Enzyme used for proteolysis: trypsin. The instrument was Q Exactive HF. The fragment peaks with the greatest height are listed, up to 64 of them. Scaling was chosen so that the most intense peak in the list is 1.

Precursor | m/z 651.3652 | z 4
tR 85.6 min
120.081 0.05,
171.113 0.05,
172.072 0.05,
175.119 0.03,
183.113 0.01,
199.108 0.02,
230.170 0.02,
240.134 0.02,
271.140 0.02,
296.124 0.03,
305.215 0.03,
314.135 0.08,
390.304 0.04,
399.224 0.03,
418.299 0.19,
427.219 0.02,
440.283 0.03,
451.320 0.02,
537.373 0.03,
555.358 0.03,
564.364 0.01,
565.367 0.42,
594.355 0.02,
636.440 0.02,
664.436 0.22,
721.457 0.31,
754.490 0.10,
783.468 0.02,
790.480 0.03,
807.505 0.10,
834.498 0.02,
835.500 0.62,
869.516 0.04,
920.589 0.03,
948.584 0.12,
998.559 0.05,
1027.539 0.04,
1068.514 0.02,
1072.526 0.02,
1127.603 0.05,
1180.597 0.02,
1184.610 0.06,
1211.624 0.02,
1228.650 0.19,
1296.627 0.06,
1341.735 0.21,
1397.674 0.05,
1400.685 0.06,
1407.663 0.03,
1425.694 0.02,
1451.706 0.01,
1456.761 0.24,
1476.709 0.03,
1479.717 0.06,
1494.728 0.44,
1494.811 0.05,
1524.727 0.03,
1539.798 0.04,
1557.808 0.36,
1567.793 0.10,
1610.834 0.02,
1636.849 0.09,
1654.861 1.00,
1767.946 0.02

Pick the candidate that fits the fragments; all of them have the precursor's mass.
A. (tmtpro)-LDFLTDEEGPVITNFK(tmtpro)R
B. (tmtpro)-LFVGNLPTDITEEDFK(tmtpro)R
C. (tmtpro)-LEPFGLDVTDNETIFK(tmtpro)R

B.

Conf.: 0.99
Interpreted peaks:
y11 1654.861
b5 835.500
b2 565.367
y10 1557.808
b4 721.457
y9 1456.761
b3 664.436
y8 1341.735
y7 1228.650
b1 418.299
b6 948.584
y3 754.490
a5 807.505
y11-H2O 1636.849
internal PTD 314.135
internal GN 172.072
y6 1127.603
y5 998.559
internal PT-CO 171.113
imm F 120.081
a1 390.304
y10-H2O 1539.798
y4 869.516
tag ion 305.215
y1 175.119
a6 920.589
internal PTD-H2O 296.124
a2 537.373
internal PT 199.108
internal VGN 271.140
a3 636.440
y12 1767.946
internal LPTD 427.219
y7-NH3 1211.624